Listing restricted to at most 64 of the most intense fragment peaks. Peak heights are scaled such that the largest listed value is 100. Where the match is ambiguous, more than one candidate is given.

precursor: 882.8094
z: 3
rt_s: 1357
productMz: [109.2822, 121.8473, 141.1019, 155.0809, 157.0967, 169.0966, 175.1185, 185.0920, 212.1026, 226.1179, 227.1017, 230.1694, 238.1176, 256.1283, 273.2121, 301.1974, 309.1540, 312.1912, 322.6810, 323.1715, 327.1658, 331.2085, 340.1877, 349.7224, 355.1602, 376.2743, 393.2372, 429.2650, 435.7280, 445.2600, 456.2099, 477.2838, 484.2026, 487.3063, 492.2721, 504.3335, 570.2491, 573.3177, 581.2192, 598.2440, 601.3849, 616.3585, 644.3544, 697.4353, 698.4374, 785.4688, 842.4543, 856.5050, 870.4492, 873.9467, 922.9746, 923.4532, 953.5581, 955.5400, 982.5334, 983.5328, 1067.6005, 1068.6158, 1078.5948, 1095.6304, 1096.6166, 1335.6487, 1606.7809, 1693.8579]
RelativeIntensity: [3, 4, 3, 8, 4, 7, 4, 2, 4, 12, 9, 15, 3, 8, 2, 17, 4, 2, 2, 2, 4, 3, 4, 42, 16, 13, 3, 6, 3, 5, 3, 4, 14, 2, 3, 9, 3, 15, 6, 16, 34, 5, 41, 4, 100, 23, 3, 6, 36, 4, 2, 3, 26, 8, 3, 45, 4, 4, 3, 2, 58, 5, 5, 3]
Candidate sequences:
- [TMT6plex]-SQQAPEILPGAEENPASPPQK[TMT6plex], probability 99%
Modified residues: a TMT 6/10/11-plex tag on the N-terminus and a TMT 6/10/11-plex tag on K21
Molecular formula: C110[13C]8H190N28[15N]2O38
Error: -0.1 ppm
Share of listed intensity explained: 88%
Bonds covered: 14 of 20
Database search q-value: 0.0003
Precursor neutral mass: 2645.406 Da
Order not fixed by the main ion series: S1-Q2, P5-E6, P9-E13
Peak identities:
698.4374  y(4)
1096.6166  b(8)
983.5328  b(7)
349.7224  y(4)++
644.3544  b(4)
870.4492  b(6)
601.3849  y(3)
953.5581  y(7)
785.4688  y(5)
301.1974  y(3)++
598.2440  internal PGAEEN
355.1602  internal PGAE
573.3177  b(3)
230.1694  whole tag
484.2026  internal PGAEE
376.2743  y(1)
226.1179  internal PQ
504.3335  y(2)
227.1017  internal PE
256.1283  internal PAS
955.5400  a(7)
155.0809  internal PG
169.0966  internal AP
856.5050  y(6)
445.2600  b(2)
616.3585  a(4)
1068.6158  a(8)
1067.6005  y(8)
212.1026  internal NP
477.2838  y(7)++
340.1877  internal PEI
157.0967  internal SP-CO
1693.8579  b(14)
393.2372  y(5)++
842.4543  a(6)
141.1019  internal AP-CO
238.1176  internal PAS-H2O
323.1715  internal PPQ
185.0920  internal SP
487.3063  y(2)-NH3

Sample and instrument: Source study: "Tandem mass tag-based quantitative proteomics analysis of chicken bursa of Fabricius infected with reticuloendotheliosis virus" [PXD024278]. Taxonomy: Gallus gallus. Experimental condition: strain: specific-pathogen-free chicken; material: bursa of Fabricius; fraction: 5. Protein digestion was performed with trypsin. The measurements used Q Exactive Plus as the mass spectrometer and HCD for fragmentation.